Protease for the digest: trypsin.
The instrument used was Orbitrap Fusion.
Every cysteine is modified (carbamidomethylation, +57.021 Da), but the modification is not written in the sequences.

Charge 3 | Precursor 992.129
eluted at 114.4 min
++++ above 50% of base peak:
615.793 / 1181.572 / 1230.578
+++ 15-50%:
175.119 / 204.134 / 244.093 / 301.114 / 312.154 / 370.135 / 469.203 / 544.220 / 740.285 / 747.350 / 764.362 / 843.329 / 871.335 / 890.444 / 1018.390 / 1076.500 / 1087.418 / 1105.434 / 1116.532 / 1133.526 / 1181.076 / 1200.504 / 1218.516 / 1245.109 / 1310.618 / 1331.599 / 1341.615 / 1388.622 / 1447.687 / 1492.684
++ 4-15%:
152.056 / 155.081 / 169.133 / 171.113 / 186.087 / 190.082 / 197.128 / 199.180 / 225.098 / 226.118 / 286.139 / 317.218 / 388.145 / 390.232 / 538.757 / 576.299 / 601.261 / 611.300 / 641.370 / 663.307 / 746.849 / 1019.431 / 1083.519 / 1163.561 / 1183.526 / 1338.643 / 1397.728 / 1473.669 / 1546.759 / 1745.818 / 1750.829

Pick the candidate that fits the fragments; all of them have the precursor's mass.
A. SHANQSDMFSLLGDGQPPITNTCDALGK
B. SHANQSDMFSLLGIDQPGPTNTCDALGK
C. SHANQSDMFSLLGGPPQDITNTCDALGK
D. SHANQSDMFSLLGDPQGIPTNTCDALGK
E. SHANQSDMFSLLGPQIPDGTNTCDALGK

The answer is B. Ion matches (b and y): 12 for A, 18 for B, 12 for C, 14 for D and 12 for E.

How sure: 99%
Peak assignments: 155.081 [internal PG]; 171.113 [internal LG]; 186.087 [internal AN]; 204.134 [y2]; 225.098 [b2]; 226.118 [internal QP]; 244.093 [internal DQ]; 286.139 [internal GID]; 317.218 [y3]; 538.757 [y10 2+]; 544.220 [b10-H2O 2+]; 615.793 [y12 2+]; 663.307 [y6]; 740.285 [b7]; 764.362 [y7]; 871.335 [b8]; 1018.390 [b9]; 1076.500 [y10]; 1087.418 [b10-H2O]; 1105.434 [b10]; 1133.526 [y11]; 1200.504 [b11-H2O]; 1218.516 [b11]; 1230.578 [y12]; 1331.599 [b12]; 1341.615 [y13-NH3]; 1388.622 [b13]; 1473.669 [y14]